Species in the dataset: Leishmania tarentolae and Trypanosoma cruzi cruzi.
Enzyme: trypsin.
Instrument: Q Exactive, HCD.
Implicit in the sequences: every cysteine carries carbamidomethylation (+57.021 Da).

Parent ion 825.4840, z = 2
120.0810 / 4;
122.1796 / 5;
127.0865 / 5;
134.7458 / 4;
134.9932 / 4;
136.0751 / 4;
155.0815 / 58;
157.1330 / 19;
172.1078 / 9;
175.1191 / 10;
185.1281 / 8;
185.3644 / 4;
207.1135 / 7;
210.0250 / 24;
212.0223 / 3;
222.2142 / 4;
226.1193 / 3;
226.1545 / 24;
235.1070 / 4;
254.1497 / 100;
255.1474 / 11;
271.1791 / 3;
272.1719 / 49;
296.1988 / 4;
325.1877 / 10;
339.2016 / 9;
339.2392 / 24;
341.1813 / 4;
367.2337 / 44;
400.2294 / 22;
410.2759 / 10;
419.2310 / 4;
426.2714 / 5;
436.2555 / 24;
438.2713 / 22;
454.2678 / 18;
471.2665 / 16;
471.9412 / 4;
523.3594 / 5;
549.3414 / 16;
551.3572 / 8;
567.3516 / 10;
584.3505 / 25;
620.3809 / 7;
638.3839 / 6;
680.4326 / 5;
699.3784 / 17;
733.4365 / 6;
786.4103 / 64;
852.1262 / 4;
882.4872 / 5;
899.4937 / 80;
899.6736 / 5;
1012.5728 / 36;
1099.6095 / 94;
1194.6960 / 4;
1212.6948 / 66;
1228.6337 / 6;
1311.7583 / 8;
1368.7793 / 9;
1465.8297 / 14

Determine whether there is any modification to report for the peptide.
No, nothing to report.

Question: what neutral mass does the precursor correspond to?
M = (m/z − 1.00728) × 2 = 1648.953 Da.

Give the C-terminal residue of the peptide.
It is arginine (R).

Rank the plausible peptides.
1) ALPGVLSILSDLAQPR: 0.99

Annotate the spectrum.
254.1497	internal PGV
1099.6095	y10
899.4937	y8
1212.6948	y11
786.4103	y7
155.0815	internal PG
272.1719	y2
367.2337	internal LPGV
1012.5728	y9
584.3505	y5
400.2294	y3
438.2713	b5
157.1330	a2
454.2678	internal PGVLS
699.3784	y6
471.2665	y4
1465.8297	y14
255.1474	y2-NH3
175.1191	y1
567.3516	internal PGVLSI
410.2759	a5
1368.7793	y13
339.2016	b4
1311.7583	y12
185.1281	b2
551.3572	b6
620.3809	b7-H2O
638.3839	b7
523.3594	a6
127.0865	internal PG-CO
1194.6960	y11-H2O
226.1193	internal QP